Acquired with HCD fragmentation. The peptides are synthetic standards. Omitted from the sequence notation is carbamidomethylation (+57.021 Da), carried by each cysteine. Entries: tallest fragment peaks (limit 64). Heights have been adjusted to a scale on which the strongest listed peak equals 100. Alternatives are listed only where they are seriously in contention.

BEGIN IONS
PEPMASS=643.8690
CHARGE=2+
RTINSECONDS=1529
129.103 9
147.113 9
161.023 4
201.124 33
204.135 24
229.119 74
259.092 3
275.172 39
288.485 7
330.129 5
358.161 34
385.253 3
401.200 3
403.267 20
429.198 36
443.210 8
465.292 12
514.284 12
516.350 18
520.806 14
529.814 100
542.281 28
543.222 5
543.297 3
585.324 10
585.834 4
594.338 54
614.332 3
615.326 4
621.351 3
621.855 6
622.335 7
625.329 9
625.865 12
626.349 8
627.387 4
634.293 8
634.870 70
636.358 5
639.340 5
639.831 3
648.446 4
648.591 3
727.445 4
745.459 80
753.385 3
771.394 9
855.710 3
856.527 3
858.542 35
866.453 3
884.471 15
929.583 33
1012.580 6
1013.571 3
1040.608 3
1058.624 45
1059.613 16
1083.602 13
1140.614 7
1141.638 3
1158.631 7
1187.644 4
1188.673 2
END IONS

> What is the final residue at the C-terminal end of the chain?
Lysine, written K.

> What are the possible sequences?
VEEALTQLKAGK (confident, 99%)

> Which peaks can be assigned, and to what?
y1-H2O	129.103
y1	147.113
a2	201.124
y2	204.135
b2	229.119
int. EE	259.092
y3	275.172
int. EEA	330.129
b3	358.161
a4	401.200
y4	403.267
b4	429.198
y9(2+)	465.292
a5	514.284
y5	516.350
y10-H2O(2+)	520.806
y10(2+)	529.814
b5	542.281
y11-H2O(2+)	585.324
y11(2+)	594.338
b6-H2O	625.329
y6-NH3	627.387
precursor-H2O(2+)	634.870
y7-H2O	727.445
y7	745.459
b7-H2O	753.385
b7	771.394
y8	858.542
b8-H2O	866.453
b8	884.471
y9	929.583
b9	1012.580
y10-H2O	1040.608
y10	1058.624
b10	1083.602
b11	1140.614